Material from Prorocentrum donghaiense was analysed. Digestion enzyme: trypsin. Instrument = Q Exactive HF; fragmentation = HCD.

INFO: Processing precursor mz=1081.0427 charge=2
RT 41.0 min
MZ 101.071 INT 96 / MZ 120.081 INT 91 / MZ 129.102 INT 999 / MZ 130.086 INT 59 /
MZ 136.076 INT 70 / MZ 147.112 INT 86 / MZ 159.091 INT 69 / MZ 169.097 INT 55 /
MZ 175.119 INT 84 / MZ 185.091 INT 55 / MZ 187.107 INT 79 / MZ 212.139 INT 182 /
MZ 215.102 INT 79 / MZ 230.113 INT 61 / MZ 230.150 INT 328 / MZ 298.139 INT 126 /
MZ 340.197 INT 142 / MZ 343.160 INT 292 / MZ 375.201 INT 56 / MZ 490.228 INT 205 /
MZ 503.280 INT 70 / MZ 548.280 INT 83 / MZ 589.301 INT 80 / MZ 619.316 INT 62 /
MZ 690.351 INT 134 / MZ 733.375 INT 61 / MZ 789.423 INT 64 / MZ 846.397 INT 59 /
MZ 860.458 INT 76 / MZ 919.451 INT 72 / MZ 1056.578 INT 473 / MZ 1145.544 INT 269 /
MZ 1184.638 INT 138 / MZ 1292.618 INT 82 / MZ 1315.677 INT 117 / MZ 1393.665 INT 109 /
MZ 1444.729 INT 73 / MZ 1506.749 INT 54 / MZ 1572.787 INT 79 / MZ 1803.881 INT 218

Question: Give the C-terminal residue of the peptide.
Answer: It is lysine (K).

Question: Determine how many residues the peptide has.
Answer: It contains 19 residues.

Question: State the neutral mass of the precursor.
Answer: The expression (m/z − 1.00728) × 2 evaluates to 2160.071 Da.

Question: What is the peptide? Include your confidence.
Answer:
1. GATKPAEITFPEWTEDQLK [99%]

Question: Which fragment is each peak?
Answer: 147.112 = y1, 503.280 = y4, 733.375 = y6, 919.451 = y7, 1145.544 = y9, 1292.618 = y10, 1393.665 = y11, 1506.749 = y12, 1803.881 = y15, 230.113 = b3, 129.102 = y1-H2O, 130.086 = y1-NH3, 340.197 = b4-H2O, 101.071 = a2, 298.139 = int PAE, 120.081 = immonium F, 159.091 = immonium W

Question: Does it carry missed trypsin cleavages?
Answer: Missed sites: 0.